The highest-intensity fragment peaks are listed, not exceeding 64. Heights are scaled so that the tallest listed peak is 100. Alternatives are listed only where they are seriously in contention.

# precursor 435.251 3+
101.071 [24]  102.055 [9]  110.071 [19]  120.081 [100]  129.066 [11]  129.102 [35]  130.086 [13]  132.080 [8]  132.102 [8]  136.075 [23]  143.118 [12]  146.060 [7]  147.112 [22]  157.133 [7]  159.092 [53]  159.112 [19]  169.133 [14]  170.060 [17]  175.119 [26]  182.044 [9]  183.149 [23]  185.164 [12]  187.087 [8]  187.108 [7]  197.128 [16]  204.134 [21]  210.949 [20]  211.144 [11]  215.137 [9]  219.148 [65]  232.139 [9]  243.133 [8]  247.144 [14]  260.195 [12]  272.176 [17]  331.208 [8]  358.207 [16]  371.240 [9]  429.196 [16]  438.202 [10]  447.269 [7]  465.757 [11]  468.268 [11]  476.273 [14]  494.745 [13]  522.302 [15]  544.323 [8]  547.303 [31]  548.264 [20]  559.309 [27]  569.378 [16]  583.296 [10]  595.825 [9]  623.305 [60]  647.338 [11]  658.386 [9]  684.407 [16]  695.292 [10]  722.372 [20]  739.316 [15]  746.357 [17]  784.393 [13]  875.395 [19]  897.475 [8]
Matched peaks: {"129.102": "y1-H2O", "547.303": "y11^2", "183.149": "a2", "147.112": "y1", "204.134": "y2", "548.264": "y6", "110.071": "imm H", "784.393": "y8", "130.086": "y1-NH3", "211.144": "b2", "647.338": "y7", "595.825": "y12^2", "897.475": "y9", "187.108": "y2-NH3"}
Candidates, best first: {"LPPVIHVAGTN[+0.9840]GK": "probable"}
Modified residues: deamidation on N11
Share of listed intensity explained: 21%
Backbone bonds with an ion: 8 of 12
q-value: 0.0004
Observed mass: 1302.731 Da
Order taken from the database: P3-V4, A8-N11

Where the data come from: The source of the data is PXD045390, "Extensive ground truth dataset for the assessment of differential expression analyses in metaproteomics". Peptides were generated by digestion with trypsin. How were the spectra acquired? On Orbitrap Exploris 480, using HCD.